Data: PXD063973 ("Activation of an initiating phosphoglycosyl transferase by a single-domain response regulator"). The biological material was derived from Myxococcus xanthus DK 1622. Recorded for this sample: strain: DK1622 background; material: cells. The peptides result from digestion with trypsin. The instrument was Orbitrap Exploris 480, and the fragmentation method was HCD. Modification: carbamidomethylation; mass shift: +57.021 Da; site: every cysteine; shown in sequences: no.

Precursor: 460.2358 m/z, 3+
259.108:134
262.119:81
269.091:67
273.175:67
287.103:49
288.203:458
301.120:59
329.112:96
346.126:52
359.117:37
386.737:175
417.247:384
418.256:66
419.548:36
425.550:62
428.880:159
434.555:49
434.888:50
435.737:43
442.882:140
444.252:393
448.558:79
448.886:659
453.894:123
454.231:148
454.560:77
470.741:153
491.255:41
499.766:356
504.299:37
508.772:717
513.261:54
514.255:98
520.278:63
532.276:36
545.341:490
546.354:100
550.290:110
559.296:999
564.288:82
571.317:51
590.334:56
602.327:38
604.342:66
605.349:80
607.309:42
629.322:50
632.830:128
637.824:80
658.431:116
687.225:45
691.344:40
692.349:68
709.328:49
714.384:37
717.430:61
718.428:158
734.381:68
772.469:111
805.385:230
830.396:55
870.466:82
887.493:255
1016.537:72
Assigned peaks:
- y2, 288.203
- y3, 417.247
- y4, 545.341
- y4²⁺, 273.175
- y5, 658.431
- y6, 772.469
- y6²⁺, 386.737
- y7, 887.493
- y7²⁺, 444.252
- y8, 1016.537
- y8²⁺, 508.772
- y9²⁺, 559.296
- y10²⁺, 632.830
- b2, 262.119
- y7-NH3, 870.466
- y7-NH3²⁺, 435.737
- y8-H2O²⁺, 499.766
- y9-H2O²⁺, 550.290
- precursor-H2O³⁺, 454.231
- precursor-NH3³⁺, 454.560
- int(TED), 346.126
- int(EDN), 359.117
Sequences that fit: {"NFTEDNIKELR": "confident, 99%"}
Elemental formula: C59H95N17O21
Calculated monoisotopic mass: 1377.6888 Da
Matched intensity: 59%
Backbone bonds with an ion: 9 of 10
Order taken from the database: L10-R11